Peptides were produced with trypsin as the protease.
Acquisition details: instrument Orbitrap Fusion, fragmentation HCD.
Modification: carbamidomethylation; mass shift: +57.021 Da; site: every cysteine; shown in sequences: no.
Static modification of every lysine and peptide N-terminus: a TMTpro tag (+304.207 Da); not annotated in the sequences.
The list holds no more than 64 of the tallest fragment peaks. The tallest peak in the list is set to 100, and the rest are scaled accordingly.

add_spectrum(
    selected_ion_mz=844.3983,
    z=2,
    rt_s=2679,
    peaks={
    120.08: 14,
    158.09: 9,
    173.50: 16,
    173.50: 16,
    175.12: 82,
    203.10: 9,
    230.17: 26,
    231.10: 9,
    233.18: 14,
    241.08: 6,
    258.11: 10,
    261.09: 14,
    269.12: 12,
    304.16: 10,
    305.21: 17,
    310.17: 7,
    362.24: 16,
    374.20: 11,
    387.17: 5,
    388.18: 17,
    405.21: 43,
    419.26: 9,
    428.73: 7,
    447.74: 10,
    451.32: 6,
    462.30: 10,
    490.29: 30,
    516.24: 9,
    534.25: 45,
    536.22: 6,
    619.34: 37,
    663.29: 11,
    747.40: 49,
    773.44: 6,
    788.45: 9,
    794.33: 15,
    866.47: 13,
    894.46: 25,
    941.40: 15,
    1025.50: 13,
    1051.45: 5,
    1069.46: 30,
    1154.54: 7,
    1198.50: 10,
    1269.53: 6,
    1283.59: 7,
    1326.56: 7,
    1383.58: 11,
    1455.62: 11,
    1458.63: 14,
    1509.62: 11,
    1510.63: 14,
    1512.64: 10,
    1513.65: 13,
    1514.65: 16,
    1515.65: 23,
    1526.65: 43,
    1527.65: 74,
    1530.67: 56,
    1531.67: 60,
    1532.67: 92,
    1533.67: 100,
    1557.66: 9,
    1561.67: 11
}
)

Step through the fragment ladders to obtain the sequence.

Taking the precursor at m/z 844.3983 with its charge of 2+, we get a neutral mass of 1686.782 Da.

The y ladder begins at 19.018 (water plus a proton) and is read from the C-terminus:
y1 175.12: +156.10 = R
y2 304.16: +129.04 = E
y3 405.21: +101.05 = T
y4 534.25: +129.04 = E
y5 663.29: +129.04 = E
y6 794.33: +131.04 = M
y7 941.40: +147.07 = F
y8 1069.46: +128.06 = Q
y9 1198.50: +129.04 = E
y10 1269.53: +71.03 = A
y11 1326.56: +57.03 = G
From: last y ion; to: whole peptide (MH+); difference: 361.23 = G with the terminal +304.21

From a start of one proton (1.007), the b ions read from the N-terminal end:
b1 362.24: +361.23 = G with the terminal +304.21
b2 419.26: +57.02 = G
b3 490.29: +71.03 = A
b4 619.34: +129.05 = E
b5 747.40: +128.06 = Q
b6 894.46: +147.06 = F
b7 1025.50: +131.04 = M
b8 1154.54: +129.04 = E
b9 1283.59: +129.05 = E
Last b ion to whole peptide (MH+, less water): 386.19 = a gap, not read here

Record: peptide GGAEQFMEETER, matched; mass 1686.784 Da, calculated.

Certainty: 99%
Matched peaks: 120.08 -> immonium F, 158.09 -> y1-NH3, 175.12 -> y1, 203.10 -> int ET-CO, 231.10 -> int ET, 258.11 -> int EQ, 261.09 -> int ME, 304.16 -> y2, 305.21 -> tag ion, 362.24 -> b1, 388.18 -> y3-NH3, 405.21 -> y3, 419.26 -> b2, 462.30 -> a3, 490.29 -> b3, 516.24 -> y4-H2O, 534.25 -> y4, 536.22 -> int EQFM, 619.34 -> b4, 663.29 -> y5, 747.40 -> b5, 794.33 -> y6, 866.47 -> a6, 894.46 -> b6, 941.40 -> y7, 1025.50 -> b7, 1051.45 -> y8-H2O, 1069.46 -> y8, 1154.54 -> b8, 1198.50 -> y9, 1269.53 -> y10, 1283.59 -> b9, 1326.56 -> y11